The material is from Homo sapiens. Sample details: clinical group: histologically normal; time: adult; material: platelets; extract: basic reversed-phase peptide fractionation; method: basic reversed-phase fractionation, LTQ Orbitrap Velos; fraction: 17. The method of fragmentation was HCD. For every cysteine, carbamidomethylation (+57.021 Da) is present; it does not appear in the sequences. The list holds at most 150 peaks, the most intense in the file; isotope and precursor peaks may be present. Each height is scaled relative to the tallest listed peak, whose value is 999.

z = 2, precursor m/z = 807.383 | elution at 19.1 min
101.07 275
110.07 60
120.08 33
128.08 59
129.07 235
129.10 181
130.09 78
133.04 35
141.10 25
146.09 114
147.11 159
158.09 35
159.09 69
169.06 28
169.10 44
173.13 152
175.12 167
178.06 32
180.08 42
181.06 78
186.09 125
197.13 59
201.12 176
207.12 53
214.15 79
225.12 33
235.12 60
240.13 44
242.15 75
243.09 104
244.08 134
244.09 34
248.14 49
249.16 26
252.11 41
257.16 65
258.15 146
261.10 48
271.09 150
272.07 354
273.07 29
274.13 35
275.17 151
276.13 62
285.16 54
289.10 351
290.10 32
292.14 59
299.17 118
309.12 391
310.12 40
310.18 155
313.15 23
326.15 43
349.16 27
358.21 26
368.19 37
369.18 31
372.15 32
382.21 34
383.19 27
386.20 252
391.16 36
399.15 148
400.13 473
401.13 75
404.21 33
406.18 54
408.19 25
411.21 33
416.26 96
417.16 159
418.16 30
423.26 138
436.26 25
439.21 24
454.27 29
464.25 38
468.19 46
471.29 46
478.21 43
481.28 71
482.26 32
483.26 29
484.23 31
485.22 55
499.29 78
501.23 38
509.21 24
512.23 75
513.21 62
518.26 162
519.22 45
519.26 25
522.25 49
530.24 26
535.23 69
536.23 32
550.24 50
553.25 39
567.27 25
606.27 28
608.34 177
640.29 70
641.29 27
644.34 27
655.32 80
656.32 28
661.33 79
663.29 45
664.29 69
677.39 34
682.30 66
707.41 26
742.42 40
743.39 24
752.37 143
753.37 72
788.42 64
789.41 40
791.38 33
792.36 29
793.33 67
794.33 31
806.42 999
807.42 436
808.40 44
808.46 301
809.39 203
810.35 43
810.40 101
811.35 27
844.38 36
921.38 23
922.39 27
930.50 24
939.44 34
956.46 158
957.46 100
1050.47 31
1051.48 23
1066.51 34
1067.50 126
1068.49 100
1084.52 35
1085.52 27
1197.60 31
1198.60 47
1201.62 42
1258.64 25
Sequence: QCQIQFGPHNEQK (almost certain, 99%)
Modified residues: only the fixed ones
Theoretical neutral mass: 1612.7416 Da
Intensity explained: 46%
Organism: Homo sapiens
Observed mass: 1612.751 Da
Annotated peaks: 101.07: a(1); 110.07: immonium H; 120.08: immonium F; 129.10: y(1)-H2O; 130.09: y(1)-NH3; 133.04: immonium C(cam); 147.11: y(1); 207.12: internal PH-CO; 214.15: internal QI-CO; 235.12: internal PH; 242.15: internal QI; 244.09: internal NE; 248.14: internal QF-CO; 252.11: internal HN; 257.16: y(2)-H2O; 258.15: y(2)-NH3; 261.10: a(2); 271.09: b(2)-H2O; 272.07: b(2)-NH3; 273.07: b(2)-NH3 iso1; 275.17: y(2); 276.13: internal QF; 289.10: b(2); 290.10: b(2) iso1; 292.14: internal GPH; 349.16: internal PHN; 386.20: y(3)-H2O; 399.15: b(3)-H2O; 400.13: b(3)-NH3; 401.13: b(3)-NH3 iso1; 404.21: y(3); 406.18: internal GPHN; 417.16: b(3); 418.16: b(3) iso1; 439.21: internal FGPH; 478.21: internal PHNE; 501.23: y(4)-NH3; 509.21: internal HNEQ; 512.23: b(4)-H2O; 513.21: b(4)-NH3; 518.26: y(4); 530.24: b(4); 606.27: internal PHNEQ; 640.29: b(5)-H2O; 641.29: b(5)-H2O iso1; 655.32: y(5); 656.32: y(5) iso1; 752.37: y(6); 753.37: y(6) iso1; 791.38: y(7)-H2O; 792.36: y(7)-NH3; 809.39: y(7); 810.40: y(7) iso1; 844.38: b(7)-H2O; 939.44: y(8)-NH3; 956.46: y(8); 957.46: y(8) iso1; 1066.51: y(9)-H2O; 1067.50: y(9)-NH3; 1068.49: y(9)-NH3 iso1; 1084.52: y(9); 1085.52: y(9) iso1; 1197.60: y(10)